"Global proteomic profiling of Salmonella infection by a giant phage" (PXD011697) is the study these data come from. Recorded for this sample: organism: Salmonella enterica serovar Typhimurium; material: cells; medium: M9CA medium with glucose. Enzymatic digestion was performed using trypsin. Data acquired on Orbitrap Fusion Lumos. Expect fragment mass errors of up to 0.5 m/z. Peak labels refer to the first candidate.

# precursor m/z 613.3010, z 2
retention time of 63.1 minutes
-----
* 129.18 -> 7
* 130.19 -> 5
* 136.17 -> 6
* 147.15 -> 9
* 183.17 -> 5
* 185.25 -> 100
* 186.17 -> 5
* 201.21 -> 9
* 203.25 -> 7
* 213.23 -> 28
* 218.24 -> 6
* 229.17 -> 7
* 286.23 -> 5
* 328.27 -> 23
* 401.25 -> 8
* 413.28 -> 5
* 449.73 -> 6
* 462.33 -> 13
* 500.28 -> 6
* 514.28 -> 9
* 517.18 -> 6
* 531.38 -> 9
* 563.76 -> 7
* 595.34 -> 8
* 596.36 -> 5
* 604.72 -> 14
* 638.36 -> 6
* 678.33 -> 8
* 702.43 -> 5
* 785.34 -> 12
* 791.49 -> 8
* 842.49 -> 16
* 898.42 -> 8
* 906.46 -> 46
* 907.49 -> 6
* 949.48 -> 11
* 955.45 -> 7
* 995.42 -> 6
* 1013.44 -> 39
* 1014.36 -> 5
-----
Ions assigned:
m/z 129.18: y1-H2O
m/z 147.15: y1
m/z 185.25: a2
m/z 201.21: y2-NH3
m/z 213.23: b2
m/z 218.24: y2
m/z 328.27: b3
m/z 413.28: a4
m/z 449.73: y7(2+)
m/z 462.33: y4
m/z 563.76: y9(2+)
m/z 785.34: y6
m/z 898.42: y7
m/z 995.42: y8-H2O
m/z 1013.44: y8
m/z 1014.36: y8 13C
Candidates, best first:
1. VIDLM(+31.99)C(+57.02)PFAK	0.90
Mods: dioxidation on M5 and carbamidomethylation on C6
Error: -0.7 ppm
Bond coverage: 7 of 9
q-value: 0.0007
Precursor neutral mass: 1224.587 Da
Residues whose order the peaks leave open: M5-C6, P7-F8